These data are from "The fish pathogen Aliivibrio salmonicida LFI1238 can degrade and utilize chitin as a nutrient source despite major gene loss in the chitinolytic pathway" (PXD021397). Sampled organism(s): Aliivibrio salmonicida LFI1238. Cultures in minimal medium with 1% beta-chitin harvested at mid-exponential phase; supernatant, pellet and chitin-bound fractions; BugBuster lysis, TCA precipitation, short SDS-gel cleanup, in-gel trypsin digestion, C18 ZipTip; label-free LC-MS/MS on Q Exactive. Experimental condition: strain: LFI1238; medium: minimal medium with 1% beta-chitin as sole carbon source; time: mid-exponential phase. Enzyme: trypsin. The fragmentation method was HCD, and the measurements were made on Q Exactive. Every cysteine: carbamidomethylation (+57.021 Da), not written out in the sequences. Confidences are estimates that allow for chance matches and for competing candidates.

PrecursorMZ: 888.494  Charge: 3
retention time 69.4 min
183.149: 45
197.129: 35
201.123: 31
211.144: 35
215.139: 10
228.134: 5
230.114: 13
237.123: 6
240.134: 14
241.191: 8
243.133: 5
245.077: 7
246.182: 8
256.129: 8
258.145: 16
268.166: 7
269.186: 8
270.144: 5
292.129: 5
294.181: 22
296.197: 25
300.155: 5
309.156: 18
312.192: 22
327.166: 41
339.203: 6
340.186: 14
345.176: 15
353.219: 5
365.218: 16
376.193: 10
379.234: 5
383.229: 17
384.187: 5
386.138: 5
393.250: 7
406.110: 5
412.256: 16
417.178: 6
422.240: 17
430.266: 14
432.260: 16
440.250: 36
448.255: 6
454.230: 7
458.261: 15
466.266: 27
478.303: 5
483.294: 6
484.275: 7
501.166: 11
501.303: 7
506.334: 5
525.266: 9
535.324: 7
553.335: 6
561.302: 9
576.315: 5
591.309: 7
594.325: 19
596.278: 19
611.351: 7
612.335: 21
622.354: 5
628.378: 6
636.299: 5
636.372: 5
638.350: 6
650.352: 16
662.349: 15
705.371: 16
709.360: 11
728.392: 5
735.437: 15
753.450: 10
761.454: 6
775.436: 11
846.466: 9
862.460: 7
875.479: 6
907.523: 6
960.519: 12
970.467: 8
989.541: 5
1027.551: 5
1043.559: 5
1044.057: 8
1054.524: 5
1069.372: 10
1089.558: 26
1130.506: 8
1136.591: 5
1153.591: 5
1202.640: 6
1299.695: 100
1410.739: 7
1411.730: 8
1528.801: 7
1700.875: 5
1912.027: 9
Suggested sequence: SIGSLPVVPLTATQPIENALTEWVK, probability 0.99
Modified residues: none
Chemical formula: C122H199N29O37
Calculated mass: 2662.4582 Da
Cleavages seen: 17 of 24
Source protein: Recombination-associated protein RdgC (rdgC, B6EK88)
Protein positions: 157-181
Species: Aliivibrio salmonicida
Residues whose order the peaks leave open: S1-I2, P6-V8, P9-L10, T11-A12, T13-Q14, V24-K25
Identified fragments: {"201.123": "b2", "240.134": "b3-18", "246.182": "y2", "258.145": "b3", "294.181": "int. PLT-18", "296.197": "int. PVV", "312.192": "int. PLT", "327.166": "b4-18", "339.203": "int. QPI", "340.186": "int. PIE", "345.176": "b4", "383.229": "int. PLTA", "393.250": "int. PVVP", "417.178": "int. TEW", "430.266": "a5", "432.260": "y3", "440.250": "b5-18", "454.230": "int. PIEN", "458.261": "b5", "484.275": "int. PLTAT", "506.334": "int. PVVPL", "525.266": "int. PIENA", "561.302": "y4", "612.335": "int. PLTATQ", "636.372": "b7-18", "638.350": "int. PIENAL", "650.352": "y11^2+", "662.349": "y5", "705.371": "y12-18^2+", "735.437": "b8-18", "753.450": "b8", "775.436": "y6", "846.466": "y7", "960.519": "y8", "1089.558": "y9", "1202.640": "y10", "1299.695": "y11", "1410.739": "y12-17", "1411.730": "y12-17 isotope", "1528.801": "y13", "1700.875": "y15"}